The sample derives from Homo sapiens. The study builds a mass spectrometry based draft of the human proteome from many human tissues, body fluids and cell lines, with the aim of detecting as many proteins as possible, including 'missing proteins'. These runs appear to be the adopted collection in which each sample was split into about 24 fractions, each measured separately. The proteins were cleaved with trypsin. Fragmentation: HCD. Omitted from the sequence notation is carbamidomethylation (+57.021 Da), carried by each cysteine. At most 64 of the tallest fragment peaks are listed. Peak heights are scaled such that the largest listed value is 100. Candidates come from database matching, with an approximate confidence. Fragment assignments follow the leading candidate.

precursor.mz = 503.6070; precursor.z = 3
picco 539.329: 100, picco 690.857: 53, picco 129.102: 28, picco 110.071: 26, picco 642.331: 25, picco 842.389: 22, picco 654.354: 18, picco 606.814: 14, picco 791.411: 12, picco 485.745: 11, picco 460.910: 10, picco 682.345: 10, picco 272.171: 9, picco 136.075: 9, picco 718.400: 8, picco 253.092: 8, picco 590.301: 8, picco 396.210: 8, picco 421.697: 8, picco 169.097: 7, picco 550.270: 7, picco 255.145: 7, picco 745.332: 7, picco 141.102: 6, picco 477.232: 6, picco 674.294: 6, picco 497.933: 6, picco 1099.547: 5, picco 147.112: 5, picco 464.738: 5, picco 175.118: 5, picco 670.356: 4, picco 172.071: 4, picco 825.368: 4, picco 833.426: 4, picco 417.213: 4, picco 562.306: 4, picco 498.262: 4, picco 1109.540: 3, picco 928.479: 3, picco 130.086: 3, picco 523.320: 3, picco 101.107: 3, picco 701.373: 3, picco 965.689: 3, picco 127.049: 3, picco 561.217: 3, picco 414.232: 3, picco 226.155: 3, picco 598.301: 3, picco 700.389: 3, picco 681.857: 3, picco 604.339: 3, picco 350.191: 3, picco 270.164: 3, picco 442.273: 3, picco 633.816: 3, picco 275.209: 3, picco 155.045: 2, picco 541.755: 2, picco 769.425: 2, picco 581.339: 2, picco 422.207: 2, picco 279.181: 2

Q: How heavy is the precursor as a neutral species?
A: The value is 1507.799 Da, the product of (m/z − 1.00728) and 3.

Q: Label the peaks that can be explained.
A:
y1 +R: 175.118
y2 +P: 272.171
y4 +AV: 442.273
y5 +P: 539.329
y5²⁺: 270.164
y6 +D: 654.354
y7 +H: 791.411
y7²⁺: 396.210
y8 +H: 928.479
y8²⁺: 464.738
y10 +GN: 1099.547
y10²⁺: 550.270
y11²⁺ +L: 606.814
y12²⁺ +A: 642.331
y13²⁺ +P: 690.857
y13³⁺: 460.910
b2 +KP: 226.155
b6: 581.339
b7 +H: 718.400
b9²⁺ +HD: 485.745
y2-NH3: 255.145
y10-NH3²⁺: 541.755
y11-NH3²⁺: 598.301
y12-NH3²⁺: 633.816
y13-H2O²⁺: 681.857
y13-NH3²⁺: 682.345
b3-H2O: 279.181
b7-H2O: 700.389
b7-NH3: 701.373
b9-NH3²⁺: 477.232
a1: 101.107
precursor-NH3³⁺: 497.933
internal PA-CO: 141.102
internal PA: 169.097
internal GN: 172.071
internal HD: 253.092
internal PALGNH: 590.301
imm(H): 110.071

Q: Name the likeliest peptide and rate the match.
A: {"KPALGNHHDPAVPR": "99%"}